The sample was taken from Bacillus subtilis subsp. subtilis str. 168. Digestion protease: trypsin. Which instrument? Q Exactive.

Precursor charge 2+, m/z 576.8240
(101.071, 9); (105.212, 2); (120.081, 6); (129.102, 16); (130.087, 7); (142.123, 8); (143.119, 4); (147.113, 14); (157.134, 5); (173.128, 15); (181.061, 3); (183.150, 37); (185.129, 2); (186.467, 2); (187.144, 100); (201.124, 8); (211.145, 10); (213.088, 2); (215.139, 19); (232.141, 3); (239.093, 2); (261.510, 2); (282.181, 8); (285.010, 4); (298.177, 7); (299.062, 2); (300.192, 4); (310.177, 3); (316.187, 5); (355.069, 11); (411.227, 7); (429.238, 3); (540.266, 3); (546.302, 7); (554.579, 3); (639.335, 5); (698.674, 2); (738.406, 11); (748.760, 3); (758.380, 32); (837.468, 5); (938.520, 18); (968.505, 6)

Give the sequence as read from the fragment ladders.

Precursor m/z = 576.8240, charge = 2+, neutral mass = 1151.633 Da.

Beginning at water plus a proton (19.018), read the y ions from the C-terminus:
y1 147.113: +128.095 = K
y2 310.177: +163.064 = Y
y3 411.227: +101.050 = T
y4 540.266: +129.039 = E
y5 639.335: +99.069 = V
y6 738.406: +99.071 = V
y7 837.468: +99.062 = V
y8 938.520: +101.052 = T
MH+ minus the last y ion: 214.12 = a gap that may be L/I + T (this step gives no order)

In the b series, reading runs from the N-terminus and begins at a proton (1.007):
b2 215.139: +214.132 = a gap that may be L/I + T (this step gives no order)
b3 316.187: +101.048 = T

Putting the steps together: [214.132]TVVVETYK. This is not a full sequence.

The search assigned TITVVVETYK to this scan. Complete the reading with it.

214.132 Da is TI, whose residues add up to 214.132.
Its calculated mass is 1151.644 Da, and the precursor gives 1151.633.

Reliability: 0.90
Annotation:
129.102 y_1-H2O
130.087 y_1-NH3
147.113 y_1
173.128 internal-TV-CO
187.144 a_2
201.124 internal-TV
215.139 b_2
282.181 internal-TVV-H2O
298.177 b_3-H2O
300.192 internal-TVV
310.177 y_2
316.187 b_3
411.227 y_3
540.266 y_4
639.335 y_5
738.406 y_6
837.468 y_7
938.520 y_8